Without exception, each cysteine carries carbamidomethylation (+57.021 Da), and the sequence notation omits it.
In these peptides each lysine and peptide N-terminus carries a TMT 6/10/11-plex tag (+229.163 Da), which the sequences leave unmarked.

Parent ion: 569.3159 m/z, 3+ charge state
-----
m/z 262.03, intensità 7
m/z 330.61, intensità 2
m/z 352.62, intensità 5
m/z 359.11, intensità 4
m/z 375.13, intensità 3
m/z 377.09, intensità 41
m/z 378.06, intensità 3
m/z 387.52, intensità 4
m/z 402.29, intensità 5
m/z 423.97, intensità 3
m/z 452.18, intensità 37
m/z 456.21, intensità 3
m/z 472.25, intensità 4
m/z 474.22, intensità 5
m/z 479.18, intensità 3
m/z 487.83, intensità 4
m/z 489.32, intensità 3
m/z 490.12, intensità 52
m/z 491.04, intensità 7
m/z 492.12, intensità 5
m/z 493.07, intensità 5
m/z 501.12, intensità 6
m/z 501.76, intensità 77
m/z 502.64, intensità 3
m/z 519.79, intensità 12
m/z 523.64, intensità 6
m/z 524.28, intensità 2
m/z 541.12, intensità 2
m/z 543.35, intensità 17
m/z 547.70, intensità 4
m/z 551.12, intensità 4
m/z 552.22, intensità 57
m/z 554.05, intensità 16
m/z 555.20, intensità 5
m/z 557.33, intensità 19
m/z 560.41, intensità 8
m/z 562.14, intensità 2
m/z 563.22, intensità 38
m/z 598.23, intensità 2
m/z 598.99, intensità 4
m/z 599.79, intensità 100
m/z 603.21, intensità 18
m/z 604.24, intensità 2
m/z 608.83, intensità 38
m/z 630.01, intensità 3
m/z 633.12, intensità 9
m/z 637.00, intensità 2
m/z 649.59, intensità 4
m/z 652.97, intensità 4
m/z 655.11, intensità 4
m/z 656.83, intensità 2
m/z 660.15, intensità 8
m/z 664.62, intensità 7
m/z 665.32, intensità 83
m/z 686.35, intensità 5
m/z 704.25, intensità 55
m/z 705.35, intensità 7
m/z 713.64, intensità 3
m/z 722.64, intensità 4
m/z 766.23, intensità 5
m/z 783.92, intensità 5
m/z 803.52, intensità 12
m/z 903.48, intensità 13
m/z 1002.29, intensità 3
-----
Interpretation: VYPANEVTLLDSR (99%)
Mods: only the fixed ones; Error: +0.5 ppm; Backbone bonds with an ion: 7 of 12; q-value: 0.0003; Source protein: Ephrin type-A receptor 4 (Epha4, Q03137); Protein positions: 25-37; Observed mass: 1704.926 Da; Order not fixed by the main ion series: V1-A4, N5-E6, S12-R13
Assigned peaks:
-----
m/z 262.03, intensità 7 y2
m/z 330.61, intensità 2 ?
m/z 352.62, intensità 5 y6^2
m/z 359.11, intensità 4 ?
m/z 375.13, intensità 3 ?
m/z 377.09, intensità 41 y3
m/z 378.06, intensità 3 y3+i
m/z 387.52, intensità 4 ?
m/z 402.29, intensità 5 y7^2
m/z 423.97, intensità 3 ?
m/z 452.18, intensità 37 b6^2
m/z 456.21, intensità 3 ?
m/z 472.25, intensità 4 ?
m/z 474.22, intensità 5 b2-18
m/z 479.18, intensità 3 ?
m/z 487.83, intensità 4 ?
m/z 489.32, intensità 3 ?
m/z 490.12, intensità 52 y4
m/z 491.04, intensità 7 y4+i
m/z 492.12, intensità 5 ?
m/z 493.07, intensità 5 ?
m/z 501.12, intensità 6 ?
m/z 501.76, intensità 77 b7^2
m/z 502.64, intensità 3 ?
m/z 519.79, intensità 12 ?
m/z 523.64, intensità 6 y9^2
m/z 524.28, intensità 2 ?
m/z 541.12, intensità 2 ?
m/z 543.35, intensità 17 b8-18^2
m/z 547.70, intensità 4 ?
m/z 551.12, intensità 4 ?
m/z 552.22, intensità 57 b8^2
m/z 554.05, intensità 16 ?
m/z 555.20, intensità 5 ?
m/z 557.33, intensità 19 ?
m/z 560.41, intensità 8 ?
m/z 562.14, intensità 2 ?
m/z 563.22, intensità 38 p-18^3
m/z 598.23, intensità 2 ?
m/z 598.99, intensità 4 ?
m/z 599.79, intensità 100 b9-18^2
m/z 603.21, intensità 18 y5
m/z 604.24, intensità 2 y5+i
m/z 608.83, intensità 38 b9^2
m/z 630.01, intensità 3 ?
m/z 633.12, intensità 9 ?
m/z 637.00, intensità 2 ?
m/z 649.59, intensità 4 ?
m/z 652.97, intensità 4 ?
m/z 655.11, intensità 4 ?
m/z 656.83, intensità 2 ?
m/z 660.15, intensità 8 ?
m/z 664.62, intensità 7 ?
m/z 665.32, intensità 83 b10^2
m/z 686.35, intensità 5 ?
m/z 704.25, intensità 55 y6
m/z 705.35, intensità 7 y6+i
m/z 713.64, intensità 3 ?
m/z 722.64, intensità 4 ?
m/z 766.23, intensità 5 ?
m/z 783.92, intensità 5 ?
m/z 803.52, intensità 12 y7
m/z 903.48, intensità 13 b6
m/z 1002.29, intensità 3 ?
-----

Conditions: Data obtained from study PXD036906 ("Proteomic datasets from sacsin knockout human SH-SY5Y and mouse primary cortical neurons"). Organism(s): Mus musculus. The proteins underwent trypsin digestion. For these spectra the fragmentation method was CID. The fragment scans are low resolution (about ±0.5 m/z).